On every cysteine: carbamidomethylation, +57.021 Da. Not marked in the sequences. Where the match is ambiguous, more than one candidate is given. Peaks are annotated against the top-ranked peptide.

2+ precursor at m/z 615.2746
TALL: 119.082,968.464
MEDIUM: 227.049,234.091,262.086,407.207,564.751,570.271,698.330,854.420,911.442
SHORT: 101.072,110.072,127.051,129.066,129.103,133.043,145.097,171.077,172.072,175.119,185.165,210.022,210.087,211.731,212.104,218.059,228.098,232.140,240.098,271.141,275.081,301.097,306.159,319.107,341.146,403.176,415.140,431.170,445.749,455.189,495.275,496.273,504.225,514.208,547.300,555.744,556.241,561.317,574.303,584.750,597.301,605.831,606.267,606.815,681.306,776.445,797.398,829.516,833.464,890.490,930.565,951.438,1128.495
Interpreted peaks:
- immonium Q, 101.07
- immonium C(cam), 133.04
- internal-GGG, 172.07
- y1, 175.12
- internal-CG, 218.06
- a2, 234.09
- b2, 262.09
- internal-GGGV, 271.14
- internal-CGG, 275.08
- b3-H2O, 301.10
- y2, 306.16
- b3, 319.11
- y3, 407.21
- b5-H2O, 415.14
- b6-H2O, 514.21
- y10-H2O^2+, 555.74
- y10-NH3^2+, 556.24
- y10^2+, 564.75
- y4, 570.27
- p-H2O^2+, 606.27
- y5-NH3, 681.31
- y5, 698.33
- y6, 797.40
- y7, 854.42
- y8, 911.44
- y9-NH3, 951.44
- y9, 968.46
- y10, 1128.50
ID: TCGGGVQYTMR
Certainty: 99%
Molecular formula: C49H80N16O17S2; Precursor error: +1.4 ppm; Bond coverage: 10 of 10; Source protein: A disintegrin and metalloproteinase with thrombospondin motifs 1 (ADAMTS1, Q9UHI8); Residues: 574-584; Organism: Homo sapiens; Residues whose order the peaks leave open: none

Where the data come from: Organism(s): Homo sapiens. Sample details: strain: U2OS; material: cells; method: Q Exactive HF. Peptides were produced with trypsin as the protease. Fragmentation type: HCD.